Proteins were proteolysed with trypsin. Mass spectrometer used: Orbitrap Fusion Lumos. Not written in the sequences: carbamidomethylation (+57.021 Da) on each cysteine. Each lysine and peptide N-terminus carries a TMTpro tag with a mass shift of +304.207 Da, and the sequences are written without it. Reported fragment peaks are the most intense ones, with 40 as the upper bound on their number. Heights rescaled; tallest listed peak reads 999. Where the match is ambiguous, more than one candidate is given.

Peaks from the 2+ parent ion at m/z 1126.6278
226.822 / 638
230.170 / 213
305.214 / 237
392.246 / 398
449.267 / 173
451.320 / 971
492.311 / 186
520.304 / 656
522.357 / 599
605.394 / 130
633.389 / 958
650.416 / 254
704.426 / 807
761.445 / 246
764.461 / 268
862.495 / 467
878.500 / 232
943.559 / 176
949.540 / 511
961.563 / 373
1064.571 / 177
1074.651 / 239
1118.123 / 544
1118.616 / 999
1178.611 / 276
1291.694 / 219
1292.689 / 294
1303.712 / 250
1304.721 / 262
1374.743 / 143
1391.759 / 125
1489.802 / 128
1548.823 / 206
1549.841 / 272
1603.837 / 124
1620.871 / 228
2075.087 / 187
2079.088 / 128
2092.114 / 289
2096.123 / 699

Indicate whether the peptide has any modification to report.
No, there is none to report.

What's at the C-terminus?
Lysine, i.e. K.

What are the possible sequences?
SGALAGTVLNDANNQAK
Certainty: 0.99
Alternatives: -

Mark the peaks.
y1 +K 451.320, y2 +A 522.357, y3 +Q 650.416, y4 +N 764.461, y5 +N 878.500, y6 +A 949.540, y7 +D 1064.571, y8 +N 1178.611, y9 +L 1291.694, y12 +GTV 1548.823, b1 +S 392.246, b2 +G 449.267, b3 +A 520.304, b4 +L 633.389, b5 +A 704.426, b6 +G 761.445, b7 +T 862.495, b8 +V 961.563, b9 +L 1074.651, b11 +ND 1303.712, b12 +A 1374.743, b8-H2O 943.559, a3 492.311, a4 605.394, parent-NH3²⁺ 1118.123, tag ion 305.214, parent-NH3²⁺ isotope 1118.616, y9 isotope 1292.689, b11 isotope 1304.721

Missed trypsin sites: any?
No missed sites.

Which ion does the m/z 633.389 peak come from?
m/z 633.389: b4, the first 4 residues (SGAL), charge 1+.